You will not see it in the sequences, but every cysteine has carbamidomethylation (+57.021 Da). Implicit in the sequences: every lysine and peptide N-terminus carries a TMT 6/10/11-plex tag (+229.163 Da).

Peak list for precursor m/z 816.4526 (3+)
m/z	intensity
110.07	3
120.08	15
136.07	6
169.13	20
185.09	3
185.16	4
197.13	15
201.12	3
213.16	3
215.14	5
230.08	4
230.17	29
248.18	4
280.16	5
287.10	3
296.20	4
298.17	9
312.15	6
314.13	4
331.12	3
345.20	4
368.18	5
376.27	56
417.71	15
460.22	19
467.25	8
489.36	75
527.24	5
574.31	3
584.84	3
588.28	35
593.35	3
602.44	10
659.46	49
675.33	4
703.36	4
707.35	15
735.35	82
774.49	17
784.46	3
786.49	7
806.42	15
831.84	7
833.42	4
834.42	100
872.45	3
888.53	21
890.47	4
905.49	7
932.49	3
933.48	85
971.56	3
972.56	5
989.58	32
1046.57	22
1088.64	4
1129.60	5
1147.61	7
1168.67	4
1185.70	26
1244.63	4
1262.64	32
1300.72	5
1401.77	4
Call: DDQFVVITDPVTNDGILK, almost certain, 99%
Molecular formula: C104[13C]8H181N23[15N]2O35
Calculated monoisotopic mass: 2446.3361 Da
Precursor mass error: -0.1 ppm
Matched intensity: 90%
Cleavages seen: 17 of 17
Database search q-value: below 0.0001
Source protein: Cadherin-1 (CDH1, A0ABI7W4I5)
Location: 397-414
Order taken from the database: none
Peak assignments: b5 at 834.42, b6 at 933.48, b4 at 735.35, y2 at 489.36, y1 at 376.27, y4 at 659.46, b3 at 588.28, y7 at 989.58, b9 at 1262.64, whole tag at 230.17, y9 at 1185.70, b7 at 1046.57, y6 at 888.53, internal PV-CO at 169.13, b2 at 460.22, y5 at 774.49, internal PV at 197.13, imm F at 120.08, a5 at 806.42, a4 at 707.35, y3 at 602.44, internal PVT at 298.17, a6 at 905.49, b8 at 1147.61, internal DPV at 312.15, b8-H2O at 1129.60, y7-NH3 at 972.56, y10 at 1300.72, internal PVT-H2O at 280.16, internal PVTND at 527.24, internal IT at 215.14, internal VI-CO at 185.16, y11 at 1401.77, y9-NH3 at 1168.67, internal TDP at 314.13, b1 at 345.20, y8 at 1088.64, internal ND at 230.08, b9-H2O at 1244.63, internal VI at 213.16, y9-NH3²⁺ at 584.84, internal VT at 201.12, internal NDG at 287.10, internal TND at 331.12, y9²⁺ at 593.35

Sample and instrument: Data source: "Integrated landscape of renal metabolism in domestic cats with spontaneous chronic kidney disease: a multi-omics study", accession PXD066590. Origin (species): Felis catus. Recorded for this sample: material: kidney cortex. Digest: trypsin. Note that the instrument was Orbitrap Fusion Lumos.